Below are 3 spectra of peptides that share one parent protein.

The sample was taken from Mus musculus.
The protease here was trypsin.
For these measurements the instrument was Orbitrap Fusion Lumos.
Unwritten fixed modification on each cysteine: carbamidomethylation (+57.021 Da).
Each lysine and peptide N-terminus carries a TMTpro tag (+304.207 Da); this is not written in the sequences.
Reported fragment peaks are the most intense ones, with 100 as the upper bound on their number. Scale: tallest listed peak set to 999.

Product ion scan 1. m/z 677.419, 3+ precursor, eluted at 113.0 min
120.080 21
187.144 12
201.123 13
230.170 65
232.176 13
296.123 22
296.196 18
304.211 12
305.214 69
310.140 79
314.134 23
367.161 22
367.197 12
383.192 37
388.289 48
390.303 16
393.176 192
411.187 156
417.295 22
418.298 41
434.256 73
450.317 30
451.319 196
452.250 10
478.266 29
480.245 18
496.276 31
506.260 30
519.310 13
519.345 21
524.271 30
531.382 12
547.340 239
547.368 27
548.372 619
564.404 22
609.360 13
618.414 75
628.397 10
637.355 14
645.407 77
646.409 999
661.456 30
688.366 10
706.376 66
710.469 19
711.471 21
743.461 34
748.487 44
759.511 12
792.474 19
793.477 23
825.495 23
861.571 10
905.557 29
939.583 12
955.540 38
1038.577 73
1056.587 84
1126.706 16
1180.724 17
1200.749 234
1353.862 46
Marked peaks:
201.12  internal LS
296.12  internal PDT-H2O
305.21  cleaved tag
310.14  internal PPD
314.13  internal PDT
411.19  internal PPDT
434.26  b1
451.32  y1
519.35  a2
524.27  internal PPDTL
547.34  b2
548.37  y2
618.41  a3
628.40  b3-H2O
637.36  internal PPDTLL
646.41  b3
661.46  y3
743.46  b4
748.49  y4
861.57  y5
955.54  b6
1038.58  b7-H2O
1056.59  b7
Rank 1: ELVPPDTLLSLPK
Reliability: firm, 99%
Could also be: none

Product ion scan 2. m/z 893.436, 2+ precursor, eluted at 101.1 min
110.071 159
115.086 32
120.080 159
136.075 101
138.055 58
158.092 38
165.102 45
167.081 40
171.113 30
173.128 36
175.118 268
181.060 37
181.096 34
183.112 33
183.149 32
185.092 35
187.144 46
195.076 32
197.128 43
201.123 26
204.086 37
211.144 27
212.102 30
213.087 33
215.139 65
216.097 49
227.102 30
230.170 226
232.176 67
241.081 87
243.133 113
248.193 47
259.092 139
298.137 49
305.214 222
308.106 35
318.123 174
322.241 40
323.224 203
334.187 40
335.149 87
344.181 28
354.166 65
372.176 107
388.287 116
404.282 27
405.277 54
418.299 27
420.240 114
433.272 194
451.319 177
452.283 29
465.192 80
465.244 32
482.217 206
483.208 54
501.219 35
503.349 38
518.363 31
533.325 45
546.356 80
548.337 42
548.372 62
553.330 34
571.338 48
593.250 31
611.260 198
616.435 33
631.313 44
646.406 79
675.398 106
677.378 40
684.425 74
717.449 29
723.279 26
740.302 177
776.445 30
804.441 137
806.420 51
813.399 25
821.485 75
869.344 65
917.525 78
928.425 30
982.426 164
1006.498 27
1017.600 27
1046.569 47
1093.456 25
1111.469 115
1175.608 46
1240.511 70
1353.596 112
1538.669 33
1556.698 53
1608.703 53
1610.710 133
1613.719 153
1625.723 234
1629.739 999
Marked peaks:
120.08  imm. F
158.09  y1-NH3
175.12  y1
305.21  cleaved tag
318.12  y2-NH3
335.15  y2
354.17  internal LEE-H2O
372.18  internal LEE
405.28  a1
433.27  b1
465.19  y3-NH3
482.22  y3
483.21  y7-NH3²⁺
501.22  internal EELE
518.36  a2
546.36  b2
593.25  y4-H2O
611.26  y4
675.40  b3
723.28  y5-NH3
740.30  y5
776.45  a4
804.44  b4
869.34  y6
917.53  b5
982.43  y7
1046.57  b6
1093.46  y8-H2O
1111.47  y8
1175.61  b7
1240.51  y9
1353.60  y10
Rank 1: QLEELEEEFCR
Reliability: firm, 99%
Could also be: none

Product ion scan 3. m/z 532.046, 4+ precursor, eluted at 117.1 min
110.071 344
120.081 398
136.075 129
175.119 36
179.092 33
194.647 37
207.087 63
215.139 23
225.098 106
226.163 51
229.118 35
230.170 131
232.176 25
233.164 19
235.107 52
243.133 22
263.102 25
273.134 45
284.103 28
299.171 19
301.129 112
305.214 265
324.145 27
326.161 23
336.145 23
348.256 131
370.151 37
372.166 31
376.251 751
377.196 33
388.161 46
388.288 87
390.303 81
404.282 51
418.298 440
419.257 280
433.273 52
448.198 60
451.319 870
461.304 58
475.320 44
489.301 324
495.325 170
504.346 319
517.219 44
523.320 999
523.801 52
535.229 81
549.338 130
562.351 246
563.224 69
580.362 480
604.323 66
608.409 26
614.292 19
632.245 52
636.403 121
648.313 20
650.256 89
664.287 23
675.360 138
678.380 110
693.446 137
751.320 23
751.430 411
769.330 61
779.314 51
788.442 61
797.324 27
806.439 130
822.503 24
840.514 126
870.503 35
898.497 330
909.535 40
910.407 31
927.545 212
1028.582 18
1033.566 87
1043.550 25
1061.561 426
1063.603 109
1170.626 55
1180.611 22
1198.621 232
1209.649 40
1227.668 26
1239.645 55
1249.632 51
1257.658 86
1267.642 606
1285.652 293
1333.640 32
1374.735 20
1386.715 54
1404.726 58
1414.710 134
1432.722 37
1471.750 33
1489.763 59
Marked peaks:
110.07  imm. H
120.08  imm. F
136.08  imm. Y
207.09  internal HS-H2O
215.14  internal LE-CO
225.10  internal HS
226.16  y1²⁺
229.12  internal LD
235.11  internal SF
243.13  internal LE
263.10  internal DF
273.13  internal YH-CO
301.13  internal YH
305.21  cleaved tag
348.26  a1
370.15  internal YHS-H2O
372.17  internal HSF
376.25  b1
388.16  internal YHS
448.20  internal FYH
451.32  y1
495.33  a2
523.32  b2
523.80  y6-H2O²⁺
535.23  internal FYHS
562.35  y2-H2O
563.22  internal DFYH
580.36  y2
608.41  a3
636.40  b3
693.45  y3
751.43  b4
822.50  y4-H2O
840.51  y4
870.50  a5
898.50  b5
909.54  y5-H2O
927.55  y5
1033.57  a6
1043.55  b6-H2O
1061.56  b6
1170.63  a7
1180.61  b7-H2O
1198.62  b7
1209.65  y7-H2O
1227.67  y7
1257.66  a8
1267.64  b8-H2O
1285.65  b8
1374.74  y8
1404.73  a9
1414.71  b9-H2O
1432.72  b9
1471.75  y9-H2O
1489.76  y9
Rank 1: AFLDFYHSFLEK
Reliability: firm, 99%
Could also be: none

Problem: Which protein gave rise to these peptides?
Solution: Rho guanine nucleotide exchange factor 1 (Arhgef1, Q61210).

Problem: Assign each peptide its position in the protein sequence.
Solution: AFLDFYHSFLEK (93-104), ELVPPDTLLSLPK (399-411), QLEELEEEFCR (882-892).

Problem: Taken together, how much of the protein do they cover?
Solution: A total of 36 of 920 residues (4%).